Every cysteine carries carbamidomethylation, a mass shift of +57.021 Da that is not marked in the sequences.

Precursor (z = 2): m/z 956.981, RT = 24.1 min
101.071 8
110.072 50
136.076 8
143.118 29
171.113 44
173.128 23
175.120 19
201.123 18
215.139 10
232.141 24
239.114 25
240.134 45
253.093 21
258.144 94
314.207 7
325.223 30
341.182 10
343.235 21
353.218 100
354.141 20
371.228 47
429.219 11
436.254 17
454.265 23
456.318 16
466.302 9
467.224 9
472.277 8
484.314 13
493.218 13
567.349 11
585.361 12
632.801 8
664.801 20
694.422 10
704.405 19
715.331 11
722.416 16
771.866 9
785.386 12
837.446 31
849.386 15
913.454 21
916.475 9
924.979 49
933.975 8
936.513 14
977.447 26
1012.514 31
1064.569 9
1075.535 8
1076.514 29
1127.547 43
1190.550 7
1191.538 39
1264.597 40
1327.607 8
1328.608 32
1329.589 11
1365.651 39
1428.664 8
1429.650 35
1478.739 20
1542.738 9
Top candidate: GLSILTHDVQS(fo)QLNM(ox)GR, probability 85%
Chemical formula: C79H133N25O28S
Calculated mass: 1911.9473 Da
Intensity explained: 89%
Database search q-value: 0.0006
Source protein: Talin rod domain-containing protein 1 (TLNRD1, Q9H1K6)
Residues: 88-104
Organism: Homo sapiens
Precursor neutral mass: 1911.947 Da
Stretches of unproven order: G1-L2, S11-L13, N14-M15
Fragment ions:
101.071 8 Q immonium
110.072 50 H immonium
136.076 8 ?
143.118 29 a2
171.113 44 b2
173.128 23 int LS-CO
175.120 19 y1
201.123 18 int LS
215.139 10 int LT
232.141 24 y2
239.114 25 int TH
240.134 45 b3-H2O
253.093 21 int HD
258.144 94 b3
314.207 7 int LSI
325.223 30 ?
341.182 10 ?
343.235 21 a4
353.218 100 b4-H2O
354.141 20 int THD
371.228 47 b4
429.219 11 y4-CH4SO
436.254 17 ?
454.265 23 ?
456.318 16 a5
466.302 9 b5-H2O
467.224 9 int LTHD
472.277 8 ?
484.314 13 b5
493.218 13 y4
567.349 11 b6-H2O
585.361 12 b6
632.801 8 y11-CH4SO²⁺
664.801 20 y11²⁺
694.422 10 a7
704.405 19 b7-H2O
715.331 11 y12²⁺
722.416 16 b7
771.866 9 y13²⁺
785.386 12 y7-CH4SO
837.446 31 b8
849.386 15 y7
913.454 21 y8-CH4SO
916.475 9 ?
924.979 49 parent-CH4SO²⁺
933.975 8 ?
936.513 14 b9
977.447 26 y8
1012.514 31 y9-CH4SO
1064.569 9 b10
1075.535 8 ?
1076.514 29 y9
1127.547 43 y10-CH4SO
1190.550 7 ?
1191.538 39 y10
1264.597 40 y11-CH4SO
1327.607 8 ?
1328.608 32 y11
1329.589 11 ?
1365.651 39 y12-CH4SO
1428.664 8 ?
1429.650 35 y12
1478.739 20 y13-CH4SO
1542.738 9 y13

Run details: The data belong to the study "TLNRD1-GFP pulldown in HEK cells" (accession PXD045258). organism=Homo sapiens. Conditions of this sample: strain: HEK293T; material: cell lysate; genotype: transient expression of GFP-TLNRD1; treatment: GFP-TLNRD1 bait; medium: DMEM with 10% fetal bovine serum; extract: GFP-Trap pulldown. Protein cleavage by trypsin. Setup: Orbitrap Fusion Lumos, HCD.